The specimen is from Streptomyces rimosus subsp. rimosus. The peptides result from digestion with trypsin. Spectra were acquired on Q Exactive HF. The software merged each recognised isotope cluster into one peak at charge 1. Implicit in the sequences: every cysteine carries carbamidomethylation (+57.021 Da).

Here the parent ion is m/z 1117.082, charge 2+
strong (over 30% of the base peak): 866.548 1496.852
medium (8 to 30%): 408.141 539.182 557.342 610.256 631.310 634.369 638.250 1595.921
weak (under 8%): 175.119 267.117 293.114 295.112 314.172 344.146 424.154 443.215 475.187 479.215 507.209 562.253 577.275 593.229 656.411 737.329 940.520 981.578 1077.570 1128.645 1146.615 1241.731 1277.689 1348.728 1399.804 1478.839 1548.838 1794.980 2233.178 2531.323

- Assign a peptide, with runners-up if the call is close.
  MYEDVVPGTLFDPIVPATIR (99%)

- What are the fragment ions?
  1496.852: y14
866.548: y8
557.342: y5
539.182: b4
638.250: b5
1595.921: y15
408.141: internal YED
610.256: a5
631.310: internal PGTLFD
1128.645: y10
507.209: internal YEDV
267.117: a2
295.112: b2
981.578: y9
344.146: internal EDV
2233.178: p
1478.839: y14-H2O
1241.731: y11
1399.804: y13
424.154: b3
293.114: internal YE
656.411: y6
314.172: internal DVV
175.119: y1
443.215: internal EDVV

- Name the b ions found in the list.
  b2, b3, b4 and b5.

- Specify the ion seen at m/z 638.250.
  At m/z 638.250: b5, corresponding to the first 5 residues (MYEDV), charge 1+.

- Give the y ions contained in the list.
  y1, y5, y6, y8, y9, y10, y11, y13, y14 and y15.

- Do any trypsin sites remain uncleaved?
  Count: 0.